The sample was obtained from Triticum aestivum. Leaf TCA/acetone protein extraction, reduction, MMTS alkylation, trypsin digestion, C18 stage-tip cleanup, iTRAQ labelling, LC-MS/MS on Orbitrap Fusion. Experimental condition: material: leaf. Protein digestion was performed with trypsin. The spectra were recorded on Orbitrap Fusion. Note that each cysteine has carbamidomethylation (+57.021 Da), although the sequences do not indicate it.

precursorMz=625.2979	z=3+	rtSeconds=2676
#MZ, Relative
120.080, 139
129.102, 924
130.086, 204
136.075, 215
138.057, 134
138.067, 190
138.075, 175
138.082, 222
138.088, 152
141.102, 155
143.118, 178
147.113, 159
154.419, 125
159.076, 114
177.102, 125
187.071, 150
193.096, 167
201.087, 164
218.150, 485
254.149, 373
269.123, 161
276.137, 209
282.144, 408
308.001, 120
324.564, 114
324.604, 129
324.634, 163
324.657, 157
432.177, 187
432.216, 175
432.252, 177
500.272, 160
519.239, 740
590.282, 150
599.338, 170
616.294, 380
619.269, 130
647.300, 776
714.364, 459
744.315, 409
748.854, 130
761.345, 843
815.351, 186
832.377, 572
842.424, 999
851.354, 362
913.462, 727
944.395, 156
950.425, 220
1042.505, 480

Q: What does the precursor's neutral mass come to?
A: 1872.872 Da, which is the difference m/z − 1.00728 multiplied by 3.

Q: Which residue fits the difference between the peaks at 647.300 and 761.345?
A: A difference of 114.045 is observed; it matches asparagine (N), residue mass 114.043.

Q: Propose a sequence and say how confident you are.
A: KLEEVDAGAEANGAGEDAK, 0.99

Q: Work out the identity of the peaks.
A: y1 147.113, y2 218.150, y5 519.239, y6 590.282, y7 647.300, y8 761.345, y9 832.377, b4 500.272, b5 599.338, b6 714.364, b8 842.424, b9 913.462, b10 1042.505, y1-18 129.102, y1-17 130.086, y8-17 744.315, y9-17 815.351, y10-17 944.395, internal-DA-28 159.076, internal-DA 187.071, internal-AE 201.087

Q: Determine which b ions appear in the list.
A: b4, b5, b6, b8, b9 and b10.

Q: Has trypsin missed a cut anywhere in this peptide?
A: 1, on the C-terminal side of K1.

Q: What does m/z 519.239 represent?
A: m/z 519.239 = y5; the last 5 residues (GEDAK), charge 1+.

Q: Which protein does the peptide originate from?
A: K Homology domain-containing protein (LOC123158361, A0A3B6SEK1), residues 60 to 78; it is shared, with other genes numbering 4.